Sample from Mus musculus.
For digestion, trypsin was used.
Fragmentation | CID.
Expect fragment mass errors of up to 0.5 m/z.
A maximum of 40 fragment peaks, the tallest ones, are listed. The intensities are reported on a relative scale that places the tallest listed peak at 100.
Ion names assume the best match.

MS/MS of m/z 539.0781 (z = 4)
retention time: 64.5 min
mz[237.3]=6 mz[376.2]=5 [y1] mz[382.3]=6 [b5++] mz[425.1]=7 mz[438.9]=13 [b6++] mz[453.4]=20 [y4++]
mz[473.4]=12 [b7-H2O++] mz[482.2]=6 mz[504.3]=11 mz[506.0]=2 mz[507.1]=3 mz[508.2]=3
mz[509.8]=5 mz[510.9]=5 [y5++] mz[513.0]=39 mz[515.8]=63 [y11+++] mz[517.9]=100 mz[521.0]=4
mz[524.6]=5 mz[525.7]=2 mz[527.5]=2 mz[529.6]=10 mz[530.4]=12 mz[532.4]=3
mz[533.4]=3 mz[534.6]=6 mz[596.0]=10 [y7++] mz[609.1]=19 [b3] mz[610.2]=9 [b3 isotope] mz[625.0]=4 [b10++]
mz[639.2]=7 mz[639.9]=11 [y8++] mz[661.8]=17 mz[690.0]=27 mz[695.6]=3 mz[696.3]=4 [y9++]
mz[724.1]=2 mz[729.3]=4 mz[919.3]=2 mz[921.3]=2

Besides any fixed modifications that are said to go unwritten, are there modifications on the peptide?
Yes. What should be reported: a TMT 6/10/11-plex tag on the N-terminus, a TMT 6/10/11-plex tag on K13 and a TMT 6/10/11-plex tag on K14.

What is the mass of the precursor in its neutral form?
(m/z − 1.00728) × 4 = 2152.283 Da.

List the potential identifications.
(+229.16)-IEHPGLSIGDTAK(+229.16)K(+229.16)
Probability: 0.99

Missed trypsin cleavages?
The peptide has 1, after K13.

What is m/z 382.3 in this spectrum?
For m/z 382.3, the assignment is b5++: the first 5 residues (IEHPG), charge 2+.